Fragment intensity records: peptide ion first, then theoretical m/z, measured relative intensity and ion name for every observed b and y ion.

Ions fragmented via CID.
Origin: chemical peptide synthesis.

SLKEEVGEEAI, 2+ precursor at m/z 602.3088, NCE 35
201.123	5	b_2
203.139	9	y_2
329.218	5	b_3
332.182	9	y_3
436.722	7	b_8++
458.261	3	b_4
461.224	4	y_4
501.243	28	b_9++
502.251	3	y_9++
518.246	40	y_5
536.761	100	b_10++
558.793	2	y_10++
587.304	22	b_5
617.314	15	y_6
686.372	80	b_6
743.393	6	b_7
746.357	3	y_7
872.436	35	b_8
875.399	17	y_8
1001.479	26	b_9
1003.494	19	y_9
1072.516	25	b_10

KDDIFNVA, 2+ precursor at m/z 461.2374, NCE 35
189.123	4	y_2
303.166	3	y_3
367.179	9	b_6++
416.714	100	b_7++
450.235	7	y_4
472.240	8	b_4
619.309	8	b_5
733.352	37	b_6
832.420	24	b_7

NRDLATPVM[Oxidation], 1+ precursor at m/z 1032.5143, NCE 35
362.174	8	y_3
386.178	30	b_3
463.222	9	y_4
499.262	5	b_4
570.299	7	b_5
647.343	1	y_6
671.347	20	b_6
762.370	3	y_7
768.400	7	b_7
867.468	100	b_8
918.471	2	y_8

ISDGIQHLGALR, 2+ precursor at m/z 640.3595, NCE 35
201.123	1	b_2
288.203	5	y_2
316.150	2	b_3
333.706	3	y_6++
359.240	6	y_3
373.172	13	b_4
397.735	5	y_7++
416.262	57	y_4
454.277	3	y_8++
482.788	100	y_9++
486.256	6	b_5
529.346	40	y_5
540.301	53	y_10++
553.304	1	b_11++
583.817	70	y_11++
614.314	8	b_6
666.405	71	y_6
751.373	20	b_7
794.463	84	y_7
864.457	29	b_8
907.547	6	y_8
921.479	5	b_9
964.569	9	y_9
992.516	8	b_10
1079.596	9	y_10
1105.600	9	b_11
1166.628	3	y_11

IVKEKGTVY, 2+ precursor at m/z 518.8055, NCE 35
182.081	23	y_1
213.160	15	b_2
235.652	4	b_4++
281.150	8	y_2
299.700	4	b_5++
328.211	4	b_6++
341.255	2	b_3
378.734	2	b_7++
412.729	67	y_7++
428.269	100	b_8++
439.219	4	y_4
462.263	25	y_8++
470.297	8	b_4
567.314	8	y_5
598.392	10	b_5
655.414	4	b_6
696.356	21	y_6
756.461	6	b_7
824.451	54	y_7
855.530	21	b_8
923.520	4	y_8

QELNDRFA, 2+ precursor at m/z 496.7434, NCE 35
237.123	31	y_2
254.629	2	y_4++
258.108	38	b_2
311.651	2	y_5++
368.193	67	y_6++
371.193	13	b_3
378.685	3	b_6++
393.224	64	y_3
452.220	33	b_7++
485.235	5	b_4
508.251	87	y_4
600.262	7	b_5
622.294	100	y_5
735.378	58	y_6
756.363	8	b_6
864.421	2	y_7

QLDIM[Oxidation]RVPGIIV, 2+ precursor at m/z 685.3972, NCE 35
231.170	7	y_2
242.150	1	b_2
357.177	2	b_3
401.276	1	y_4
470.261	2	b_4
485.263	2	b_8++
498.329	48	y_5
513.774	5	b_9++
570.316	78	b_10++
597.397	3	y_6
617.296	2	b_5
621.368	2	y_11++
626.858	100	b_11++
753.498	2	y_7
773.397	2	b_6
872.466	56	b_7
900.534	5	y_8
969.519	2	b_8
1013.618	2	y_9
1026.540	2	b_9
1128.645	5	y_10
1139.624	20	b_10

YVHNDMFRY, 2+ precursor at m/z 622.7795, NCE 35
182.081	2	y_1
263.139	3	b_2
338.182	5	y_2
366.163	1	y_5++
400.198	10	b_3
423.184	4	y_6++
485.251	3	y_3
491.714	100	y_7++
514.241	3	b_4
532.243	51	b_8++
541.248	28	y_8++
616.291	6	y_4
629.268	3	b_5
731.318	8	y_5
760.308	3	b_6
845.361	25	y_6
907.377	2	b_7
982.420	13	y_7

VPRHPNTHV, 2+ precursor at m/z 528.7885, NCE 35
255.145	11	y_2
352.677	2	y_6++
353.230	4	b_3
356.193	5	y_3
401.720	1	b_7++
430.728	3	y_7++
470.236	79	y_4
479.254	100	y_8++
490.288	25	b_4
567.289	16	y_5
587.341	2	b_5
701.384	8	b_6
704.347	6	y_6
802.432	7	b_7
860.449	2	y_7

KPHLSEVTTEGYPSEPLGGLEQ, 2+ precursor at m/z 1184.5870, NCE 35
476.298	1	b_4
503.246	2	y_5
671.836	1	b_12++
692.373	3	b_6
713.383	39	y_7
791.441	10	b_7
828.399	2	b_15++
842.425	4	y_8
876.926	1	b_16++
892.489	5	b_8
929.457	3	y_9
933.468	7	b_17++
961.978	8	b_18++
990.489	5	b_19++
993.536	6	b_9
1026.510	100	y_10
1047.031	23	b_20++
1072.013	3	y_20++
1111.552	36	b_21++
1120.540	8	y_21++
1122.579	26	b_10
1246.595	18	y_12
1342.664	95	b_12
1375.638	4	y_13
1439.717	3	b_13
1476.685	4	y_14
1526.749	3	b_14
1577.733	5	y_15
1655.791	49	b_15
1865.928	8	b_17
1922.949	2	b_18

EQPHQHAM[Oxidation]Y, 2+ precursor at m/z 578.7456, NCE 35
182.081	3	y_1
258.108	30	b_2
269.110	11	y_4++
329.117	43	y_2
355.161	2	b_3
400.154	14	y_3
414.691	4	b_7++
450.195	100	y_7++
488.209	89	b_8++
492.220	3	b_4
514.224	8	y_8++
537.213	46	y_4
620.279	12	b_5
757.338	16	b_6
802.330	3	y_6
899.383	85	y_7
1027.441	3	y_8

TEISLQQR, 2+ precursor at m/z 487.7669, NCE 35
175.119	3	y_1
231.098	72	b_2
303.178	12	y_2
316.180	2	y_5++
344.182	26	b_3
372.722	34	y_6++
431.214	38	b_4
437.243	3	y_7++
544.298	21	b_5
631.352	82	y_5
672.356	5	b_6
744.436	100	y_6
800.415	3	b_7

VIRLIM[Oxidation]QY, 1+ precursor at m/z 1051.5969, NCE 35
369.261	18	b_3
457.175	12	y_3
482.345	12	b_4
570.259	4	y_4
595.429	16	b_5
683.343	9	y_5
742.464	14	b_6
839.444	9	y_6
870.523	100	b_7
952.528	14	y_7